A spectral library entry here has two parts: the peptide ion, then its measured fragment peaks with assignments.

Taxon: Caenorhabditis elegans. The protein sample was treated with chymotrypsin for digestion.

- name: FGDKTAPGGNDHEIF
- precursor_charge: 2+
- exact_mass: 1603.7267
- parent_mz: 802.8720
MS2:
194.1295: 10
205.0975: 15 b2
215.1393: 17
226.1190: 43 internal-APG
244.1297: 38
267.1094: 20
283.1407: 35 internal-APGG
301.1512: 13 internal-GDK
320.1249: 22 b3
326.1465: 8 internal-PGGN
362.1830: 10 internal-HEI-H2O
366.1781: 8
380.1931: 10 internal-HEI
382.1374: 14 internal-DHE
430.2094: 11 b4-H2O
441.1742: 34 internal-PGGND
448.2205: 23 b4
458.2021: 9
473.2370: 10
487.2317: 14
495.2284: 7
504.2338: 7
512.2104: 8
513.2470: 41
531.2581: 20 b5-H2O
545.2742: 23 y4
549.2684: 39 b5
550.2376: 22
578.2332: 50 internal-PGGNDH
592.3117: 11 a6
602.2955: 31 b6-H2O
610.2256: 13
620.3054: 64 b6
649.2703: 10
649.7932: 24
654.7842: 20 b13-H2O^2
660.2982: 8 y5
679.2821: 26
689.2669: 20
706.3347: 14
707.2761: 100
712.3408: 7
723.3074: 8
750.3167: 17
778.3149: 28
792.3645: 18
820.3604: 44
861.3471: 9
873.3893: 7
879.3606: 27
888.3898: 7 y8
891.3990: 12
967.4299: 13 y9-H2O
985.4398: 84 y9
992.4426: 7
1038.4612: 7 y10-H2O
1056.4758: 23 y10
1060.4709: 41 b11
1151.5399: 15
1157.5281: 17 y11
1169.5376: 44 a12
1179.5160: 9 b12-H2O
1197.5322: 48 b12
1326.5747: 39 b13
Probability: 0.99